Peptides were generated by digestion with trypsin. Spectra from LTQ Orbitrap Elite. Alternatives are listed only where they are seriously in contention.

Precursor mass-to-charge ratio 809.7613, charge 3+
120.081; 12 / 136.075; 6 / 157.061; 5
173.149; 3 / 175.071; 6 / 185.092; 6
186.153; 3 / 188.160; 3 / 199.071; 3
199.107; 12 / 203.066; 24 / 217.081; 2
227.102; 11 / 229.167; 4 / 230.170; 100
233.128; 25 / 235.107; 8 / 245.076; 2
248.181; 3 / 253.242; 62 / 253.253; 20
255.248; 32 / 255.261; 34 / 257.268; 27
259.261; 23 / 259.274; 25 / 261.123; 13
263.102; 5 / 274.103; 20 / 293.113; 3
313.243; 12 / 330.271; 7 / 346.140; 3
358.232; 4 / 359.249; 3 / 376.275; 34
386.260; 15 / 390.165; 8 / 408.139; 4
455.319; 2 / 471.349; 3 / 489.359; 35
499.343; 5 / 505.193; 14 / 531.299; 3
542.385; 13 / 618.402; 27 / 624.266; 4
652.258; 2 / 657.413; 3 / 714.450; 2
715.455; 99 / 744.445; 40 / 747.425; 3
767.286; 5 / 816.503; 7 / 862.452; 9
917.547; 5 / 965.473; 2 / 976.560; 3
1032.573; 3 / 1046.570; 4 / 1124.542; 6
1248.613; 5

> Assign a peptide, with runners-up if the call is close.
SDAIK[+229.1629]PYEDFDTTPEIK[+229.1629]
Match confidence: very strong
Competing matches: -

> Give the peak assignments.
120.08,Imm-F
136.08,Imm-Y
175.07,a2
203.07,b2
230.17,whole tag
274.10,b3
358.23,y4^2
359.25,y1-17
376.28,y1
390.17,int(PYE)
408.14,int(YED)
471.35,y2-18
489.36,y2
505.19,int(PYED)
542.39,int(AIK[+229.1629])
618.40,y3
652.26,int(PYEDF)
657.41,int(DAIK[+229.1629])
715.46,y4
744.45,b5
747.43,int(K[+229.1629]PYE)
767.29,int(PYEDFD)
816.50,y5
917.55,y6
1032.57,y7